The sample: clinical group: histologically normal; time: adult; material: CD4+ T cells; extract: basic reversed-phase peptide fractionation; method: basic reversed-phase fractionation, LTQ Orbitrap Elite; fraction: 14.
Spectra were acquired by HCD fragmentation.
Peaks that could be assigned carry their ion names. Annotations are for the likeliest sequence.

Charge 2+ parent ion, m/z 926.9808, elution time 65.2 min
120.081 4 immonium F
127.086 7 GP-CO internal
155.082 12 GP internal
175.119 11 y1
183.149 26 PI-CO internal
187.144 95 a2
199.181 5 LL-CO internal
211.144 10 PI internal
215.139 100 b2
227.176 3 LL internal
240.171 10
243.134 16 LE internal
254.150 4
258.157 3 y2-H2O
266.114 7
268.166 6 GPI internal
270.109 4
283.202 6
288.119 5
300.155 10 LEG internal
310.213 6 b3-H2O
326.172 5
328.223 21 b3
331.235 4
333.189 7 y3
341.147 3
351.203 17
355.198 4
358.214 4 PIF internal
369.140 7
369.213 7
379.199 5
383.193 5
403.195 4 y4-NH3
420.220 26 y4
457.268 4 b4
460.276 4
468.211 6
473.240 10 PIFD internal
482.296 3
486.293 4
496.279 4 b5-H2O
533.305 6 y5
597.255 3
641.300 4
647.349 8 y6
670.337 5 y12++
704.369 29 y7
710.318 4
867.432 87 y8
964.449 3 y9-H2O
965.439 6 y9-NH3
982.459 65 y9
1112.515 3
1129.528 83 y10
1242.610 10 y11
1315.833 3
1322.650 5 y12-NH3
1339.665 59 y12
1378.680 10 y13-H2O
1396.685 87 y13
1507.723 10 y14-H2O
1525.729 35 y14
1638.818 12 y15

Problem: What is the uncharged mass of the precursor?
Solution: 1851.947 Da; that is (m/z − 1.00728) times 2.

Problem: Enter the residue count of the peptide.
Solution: Length: 17 residues.

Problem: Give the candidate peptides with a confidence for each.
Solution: TLLEGPIFDYGNISGTR
Estimated probability: 90%

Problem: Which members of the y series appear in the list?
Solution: y1, y3, y4, y5, y6, y7, y8, y9, y10, y11, y12, y13, y14 and y15.

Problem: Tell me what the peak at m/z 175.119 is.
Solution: Ion y1 is the peak at m/z 175.119: the last residue (R), charge 1+.